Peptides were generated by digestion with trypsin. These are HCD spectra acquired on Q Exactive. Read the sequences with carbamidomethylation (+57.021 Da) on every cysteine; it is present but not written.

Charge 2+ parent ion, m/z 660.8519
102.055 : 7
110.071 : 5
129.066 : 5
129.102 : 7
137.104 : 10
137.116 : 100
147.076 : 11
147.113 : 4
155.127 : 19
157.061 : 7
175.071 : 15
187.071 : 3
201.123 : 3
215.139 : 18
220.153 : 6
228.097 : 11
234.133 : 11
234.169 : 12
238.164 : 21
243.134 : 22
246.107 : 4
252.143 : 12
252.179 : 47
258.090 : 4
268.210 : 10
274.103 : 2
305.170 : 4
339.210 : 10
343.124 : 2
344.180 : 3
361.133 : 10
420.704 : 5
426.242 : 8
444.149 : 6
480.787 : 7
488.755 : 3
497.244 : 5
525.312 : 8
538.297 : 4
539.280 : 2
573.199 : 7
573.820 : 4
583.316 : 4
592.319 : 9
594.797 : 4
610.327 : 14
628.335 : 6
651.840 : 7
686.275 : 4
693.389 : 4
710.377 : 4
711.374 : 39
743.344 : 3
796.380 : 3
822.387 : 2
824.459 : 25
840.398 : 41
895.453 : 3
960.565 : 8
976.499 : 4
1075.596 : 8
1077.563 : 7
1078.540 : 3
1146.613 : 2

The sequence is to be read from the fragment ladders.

Since the precursor at m/z 660.8519 has charge 2+, its neutral mass is 1319.689 Da.

Take water plus a proton (19.018) as the start and read the y series from the C-terminus:
y1 155.127: +136.109 = K(+8.01)
y2 252.179: +97.052 = P
y3 339.210: +87.031 = S
y4 426.242: +87.032 = S
y5 525.312: +99.070 = V
y ion 711.374: +186.062 = a gap that may be W, or A + D, or E + G (this step gives no order)
y ion 824.459: +113.085 = L/I
y ion 960.565: +136.106 = K(+8.01)
y ion 1075.596: +115.031 = D
Beyond the last y ion, up to the whole peptide (MH+): 245.10 = a gap that may be M + N (this step gives no order)

b ions read from the N-terminal end; the starting point is a proton (1.007):
b2 175.071: +174.064 = possibly S + S
b3 246.107: +71.036 = A
b4 361.133: +115.026 = D
b5 497.244: +136.111 = K(+8.01)
b6 610.327: +113.083 = L/I
b ion 895.453: +285.126 = a gap that may be E + R (this step gives no order)

Together the steps give [174.064]ADK[Label:13C(6)15N(2)]L[186.062]VSSPK[Label:13C(6)15N(2)], with each open stretch written as its mass. I and L are not distinguished.

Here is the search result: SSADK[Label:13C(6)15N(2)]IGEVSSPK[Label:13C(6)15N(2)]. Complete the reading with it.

174.064: SS, 174.064 by calculation
186.062: GE, 186.064 by calculation
Total: 1319.690 Da calculated, 1319.689 Da from the precursor.

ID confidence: 99%
Ion assignments: y_1-H2O = 137.116 | y_2 = 252.179 | y_7 = 711.374 | y_8 = 824.459 | y_1 = 155.127 | b_2 = 175.071 | b_6 = 610.327 | internal DK[Label:13C(6)15N(2)] = 252.143 | y_2-H2O = 234.169 | b_3-H2O = 228.097 | a_2 = 147.076 | b_4 = 361.133 | y_3 = 339.210 | b_6-H2O = 592.319 | y_4 = 426.242 | y_9 = 960.565 | y_5 = 525.312 | y_10 = 1075.596 | y_9^2 = 480.787 | imm. E = 102.055 | b_2-H2O = 157.061 | precursor-H2O^2 = 651.840 | b_5 = 497.244 | b_3 = 246.107 | y_10^2 = 538.297 | y_11^2 = 573.820 | internal AD = 187.071 | b_9 = 895.453 | b_4-H2O = 343.124 | internal SAD = 274.103